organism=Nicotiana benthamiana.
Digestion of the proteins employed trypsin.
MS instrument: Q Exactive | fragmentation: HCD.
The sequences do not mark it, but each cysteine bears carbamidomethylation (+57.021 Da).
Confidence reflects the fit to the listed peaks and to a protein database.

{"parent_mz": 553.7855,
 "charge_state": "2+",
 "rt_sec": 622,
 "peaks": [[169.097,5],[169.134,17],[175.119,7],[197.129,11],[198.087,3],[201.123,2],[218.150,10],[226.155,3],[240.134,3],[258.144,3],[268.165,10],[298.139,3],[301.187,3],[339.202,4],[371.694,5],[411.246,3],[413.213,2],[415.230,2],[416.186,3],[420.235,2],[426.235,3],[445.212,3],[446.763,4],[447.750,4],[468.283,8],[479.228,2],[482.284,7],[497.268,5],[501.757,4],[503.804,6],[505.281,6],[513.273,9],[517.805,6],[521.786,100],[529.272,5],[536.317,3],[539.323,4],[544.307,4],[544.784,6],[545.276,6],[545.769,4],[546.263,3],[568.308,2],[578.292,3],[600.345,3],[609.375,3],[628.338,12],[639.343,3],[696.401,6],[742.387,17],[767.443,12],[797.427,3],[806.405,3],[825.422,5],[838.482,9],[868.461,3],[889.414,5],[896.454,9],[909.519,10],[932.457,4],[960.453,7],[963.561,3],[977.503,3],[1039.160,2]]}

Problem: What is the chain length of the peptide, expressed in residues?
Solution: A total of 10 residues.

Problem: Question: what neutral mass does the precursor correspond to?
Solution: 1105.556 Da, obtained as 2 × (m/z − 1.00728).

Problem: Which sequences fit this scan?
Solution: SGRDLVNM(+15.99)AK, 99%

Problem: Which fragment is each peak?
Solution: 521.786 parent-CH4SO++; 742.387 b7; 628.338 b6; 218.150 y2; 896.454 b9-CH4SO; 960.453 b9; 544.784 parent-H2O++; 545.276 parent-NH3++; 825.422 b8-CH4SO; 371.694 b7++; 529.272 b5; 889.414 b8; 932.457 a9; 501.757 y9-NH3++; 445.212 b8++; 416.186 b4; 600.345 a6; 301.187 y3-CH4SO; 578.292 y5; 806.405 y7; 479.228 y4; 415.230 y4-CH4SO; 201.123 y2-NH3